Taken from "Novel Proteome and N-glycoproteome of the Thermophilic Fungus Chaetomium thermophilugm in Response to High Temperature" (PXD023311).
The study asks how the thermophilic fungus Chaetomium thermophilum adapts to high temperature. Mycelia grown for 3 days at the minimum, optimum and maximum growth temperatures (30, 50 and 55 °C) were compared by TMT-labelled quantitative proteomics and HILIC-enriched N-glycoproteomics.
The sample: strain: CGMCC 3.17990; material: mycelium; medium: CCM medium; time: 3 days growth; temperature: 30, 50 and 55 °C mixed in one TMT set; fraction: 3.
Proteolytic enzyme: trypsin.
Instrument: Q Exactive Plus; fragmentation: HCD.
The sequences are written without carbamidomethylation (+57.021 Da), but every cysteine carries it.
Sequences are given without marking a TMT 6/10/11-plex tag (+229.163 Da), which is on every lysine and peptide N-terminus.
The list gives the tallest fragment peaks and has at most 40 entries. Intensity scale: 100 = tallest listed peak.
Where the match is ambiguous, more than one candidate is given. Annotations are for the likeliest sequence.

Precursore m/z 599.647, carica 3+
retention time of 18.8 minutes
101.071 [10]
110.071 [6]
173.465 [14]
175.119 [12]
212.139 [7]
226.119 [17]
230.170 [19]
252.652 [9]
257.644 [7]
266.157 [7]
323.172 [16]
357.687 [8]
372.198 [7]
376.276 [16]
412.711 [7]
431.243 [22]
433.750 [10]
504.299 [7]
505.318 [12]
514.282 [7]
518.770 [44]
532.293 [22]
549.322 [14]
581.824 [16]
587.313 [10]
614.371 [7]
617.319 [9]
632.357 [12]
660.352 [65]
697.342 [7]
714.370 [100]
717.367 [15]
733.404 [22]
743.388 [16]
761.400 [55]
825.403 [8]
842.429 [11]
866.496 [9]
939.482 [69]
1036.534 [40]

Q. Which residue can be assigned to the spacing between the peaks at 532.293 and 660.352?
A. Observed 128.059, residue mass 128.059, matched to glutamine (Q).

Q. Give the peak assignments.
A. {"175.119": "y1 +R", "617.319": "y4 +WQQ", "714.370": "y5 +P", "357.687": "y5^2", "842.429": "y6 +Q", "939.482": "y7 +P", "1036.534": "y8 +P", "518.770": "y8^2", "431.243": "b2 +SN", "532.293": "b3 +T", "660.352": "b4 +Q", "761.400": "b5 +T", "697.342": "y5-NH3", "825.403": "y6-NH3", "514.282": "b3-H2O", "743.388": "b5-H2O", "504.299": "a3", "632.357": "a4", "733.404": "a5", "226.119": "int(PQ)", "323.172": "int(PPQ)", "101.071": "immonium Q", "230.170": "cleaved tag"}

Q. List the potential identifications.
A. SNTQTPPQPWQQR - 99%